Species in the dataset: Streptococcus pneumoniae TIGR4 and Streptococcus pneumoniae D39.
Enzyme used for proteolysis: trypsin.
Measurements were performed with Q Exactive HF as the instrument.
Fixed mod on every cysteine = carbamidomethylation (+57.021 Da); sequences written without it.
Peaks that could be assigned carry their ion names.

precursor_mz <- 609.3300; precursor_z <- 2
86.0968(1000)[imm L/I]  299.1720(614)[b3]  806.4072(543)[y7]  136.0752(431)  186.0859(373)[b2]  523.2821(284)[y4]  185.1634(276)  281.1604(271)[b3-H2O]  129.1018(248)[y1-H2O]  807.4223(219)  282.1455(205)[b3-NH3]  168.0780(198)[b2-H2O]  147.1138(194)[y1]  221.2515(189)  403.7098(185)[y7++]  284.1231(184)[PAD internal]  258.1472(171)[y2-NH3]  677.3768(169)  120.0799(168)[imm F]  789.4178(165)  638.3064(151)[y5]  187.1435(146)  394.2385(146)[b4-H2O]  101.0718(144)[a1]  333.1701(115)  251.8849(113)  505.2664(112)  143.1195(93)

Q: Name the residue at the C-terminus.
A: Lysine, symbol K.

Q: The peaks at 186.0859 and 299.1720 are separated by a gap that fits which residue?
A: The interval measures 113.0861 and matches leucine or isoleucine (L/I), residue mass 113.0841.

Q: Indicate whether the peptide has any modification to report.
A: No modification to report.

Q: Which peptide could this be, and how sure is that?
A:
- QGILPADFTQK (prob. 99%)

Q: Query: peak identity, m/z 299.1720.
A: For m/z 299.1720, the assignment is b3: the first 3 residues (QGI), charge 1+.